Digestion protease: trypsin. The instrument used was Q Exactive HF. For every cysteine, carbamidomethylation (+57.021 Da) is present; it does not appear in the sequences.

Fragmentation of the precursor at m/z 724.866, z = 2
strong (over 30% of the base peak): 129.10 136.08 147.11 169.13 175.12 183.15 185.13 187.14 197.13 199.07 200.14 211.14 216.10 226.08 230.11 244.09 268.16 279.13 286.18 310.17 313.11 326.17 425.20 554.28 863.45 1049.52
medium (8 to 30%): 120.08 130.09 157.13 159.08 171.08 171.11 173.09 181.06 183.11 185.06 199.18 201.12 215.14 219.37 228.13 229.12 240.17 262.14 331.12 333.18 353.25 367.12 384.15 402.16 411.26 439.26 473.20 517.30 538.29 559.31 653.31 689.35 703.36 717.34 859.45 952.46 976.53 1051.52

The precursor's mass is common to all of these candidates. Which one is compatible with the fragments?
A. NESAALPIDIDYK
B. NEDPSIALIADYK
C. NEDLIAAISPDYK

It's A: NESAALPIDIDYK.

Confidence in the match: 0.99
Fragment matches:
- 129.10: y1-H2O
- 130.09: y1-NH3
- 136.08: immonium Y
- 147.11: y1
- 216.10: a2
- 226.08: b2-H2O
- 230.11: internal SAA
- 244.09: b2
- 310.17: y2
- 313.11: b3-H2O
- 326.17: internal PID
- 331.12: b3
- 384.15: b4-H2O
- 402.16: b4
- 425.20: y3
- 439.26: internal LPID
- 473.20: b5
- 538.29: y4
- 554.28: internal PIDID
- 653.31: y5
- 717.34: internal PIDIDY
- 863.45: y7
- 976.53: y8